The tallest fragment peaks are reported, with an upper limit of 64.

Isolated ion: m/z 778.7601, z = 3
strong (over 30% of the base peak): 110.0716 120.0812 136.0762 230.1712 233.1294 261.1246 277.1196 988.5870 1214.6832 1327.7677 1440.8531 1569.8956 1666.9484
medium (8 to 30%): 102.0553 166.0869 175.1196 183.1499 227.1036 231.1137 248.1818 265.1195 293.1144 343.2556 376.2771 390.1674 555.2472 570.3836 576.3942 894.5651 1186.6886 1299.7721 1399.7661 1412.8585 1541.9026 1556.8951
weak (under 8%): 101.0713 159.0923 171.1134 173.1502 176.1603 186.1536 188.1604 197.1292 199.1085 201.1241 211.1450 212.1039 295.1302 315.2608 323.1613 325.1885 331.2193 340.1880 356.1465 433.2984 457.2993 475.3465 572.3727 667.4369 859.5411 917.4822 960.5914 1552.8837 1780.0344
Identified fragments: y1 166.0869; y2 295.1302; y4 555.2472; b1 331.2193; b4 859.5411; b5 988.5870; b7 1214.6832; b8 1327.7677; b9 1440.8531; b10 1569.8956; b11 1666.9484; b12 1780.0344; y2-H2O 277.1196; a5 960.5914; a7 1186.6886; a8 1299.7721; a9 1412.8585; a10 1541.9026; int. PI-CO 183.1499; int. EP-CO 199.1085; int. PI 211.1450; int. EP 227.1036; int. PY-CO 233.1294; int. PY 261.1246; int. YE-CO 265.1195; int. YE 293.1144; int. PEL 340.1880; int. EPE 356.1465; int. PYE 390.1674; imm(E) 102.0553; imm(F) 120.0812; imm(Y) 136.0762; whole tag 230.1712
Peptide: (tmt)-TNGK(tmt)EPELLEPIPYEF
Confidence in the match: 0.99
Mods: a TMT 6/10/11-plex tag on the N-terminus and a TMT 6/10/11-plex tag on K4; Monoisotopic mass: 2333.2561 Da; Error: +1.0 ppm; Protein match: Large ribosomal subunit protein eL21 (RPL21, P46778); Taxon: Homo sapiens; Termini: one end was not made by the enzyme; Order not shown by the fragments: N2-K4, P6-E7, P13-Y14

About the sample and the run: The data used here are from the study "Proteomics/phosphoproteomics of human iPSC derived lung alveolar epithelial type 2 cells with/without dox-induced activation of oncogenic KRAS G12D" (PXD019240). The sample derives from Homo sapiens. Recorded for this sample: strain: iPSC line with NKX2-1 GFP and SFTPC tdTomato reporters; material: iPSC-derived alveolar epithelial type 2 cells; genotype: doxycycline-inducible KRAS G12D in AAVS1; extract: whole proteome; tmt mix: doxycycline vs vehicle. The protease here was trypsin. Data acquired on Q Exactive HF-X. Fragment m/z values are singly charged equivalents where a charge could be assigned, and as recorded otherwise.